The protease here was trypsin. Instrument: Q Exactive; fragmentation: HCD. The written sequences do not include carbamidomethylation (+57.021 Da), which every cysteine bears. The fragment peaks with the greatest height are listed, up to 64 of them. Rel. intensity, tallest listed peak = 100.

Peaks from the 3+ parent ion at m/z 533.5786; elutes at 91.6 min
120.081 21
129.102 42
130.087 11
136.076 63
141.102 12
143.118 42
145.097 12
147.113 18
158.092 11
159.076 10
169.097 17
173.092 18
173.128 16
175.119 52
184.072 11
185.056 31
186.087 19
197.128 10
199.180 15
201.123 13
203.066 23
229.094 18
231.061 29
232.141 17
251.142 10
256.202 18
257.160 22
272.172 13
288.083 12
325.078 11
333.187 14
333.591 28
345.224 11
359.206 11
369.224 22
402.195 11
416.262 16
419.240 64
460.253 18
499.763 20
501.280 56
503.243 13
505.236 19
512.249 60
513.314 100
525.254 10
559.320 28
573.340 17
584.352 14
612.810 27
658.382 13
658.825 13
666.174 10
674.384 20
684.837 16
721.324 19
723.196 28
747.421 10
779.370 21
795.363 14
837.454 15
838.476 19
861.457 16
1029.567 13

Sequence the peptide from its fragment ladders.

With a charge of 3+, the precursor at m/z 533.5786 amounts to 1597.714 Da as a neutral molecule.

y ladder, read from the C-terminal end, beginning with water plus a proton (19.018):
y1 175.119: +156.101 = R
y2 232.141: +57.022 = G
y3 345.224: +113.083 = L/I
y4 416.262: +71.038 = A
y5 513.314: +97.052 = P
y6 584.352: +71.038 = A
y7 747.421: +163.069 = Y
y8 861.457: +114.036 = N
From: last y ion; to: whole peptide (MH+); difference: 737.26 = a gap (residues unknown)

b ladder, starting at 1.007 for a proton, read from the N-terminus:
b2 231.061: +230.054 = perhaps D + D
b3 288.083: +57.022 = G

Given the precursor mass, the b ion at 288.083 and the y ion at 861.457 break bonds that are 450.19 apart: a gap (residues unknown)

From these steps alone: (230.054 Da)G(450.19 Da)NYAPALGR. L stands for leucine or isoleucine, which have the same mass.

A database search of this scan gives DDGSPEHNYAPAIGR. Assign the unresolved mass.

DD accounts for the 230.054 gap (calc. 230.054).
SPEH accounts for the 450.19 gap (calc. 450.186).
Total: 1597.712 Da calculated, 1597.714 Da from the precursor.

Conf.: 0.99
Ions assigned: 136.08 Y immonium, 158.09 y1-NH3, 175.12 y1, 203.07 a2, 231.06 b2, 232.14 y2, 257.16 y5^2, 288.08 b3, 345.22 y3, 416.26 y4, 499.76 y9^2, 513.31 y5, 584.35 y6, 612.81 y11^2, 684.84 y13^2, 747.42 y7, 861.46 y8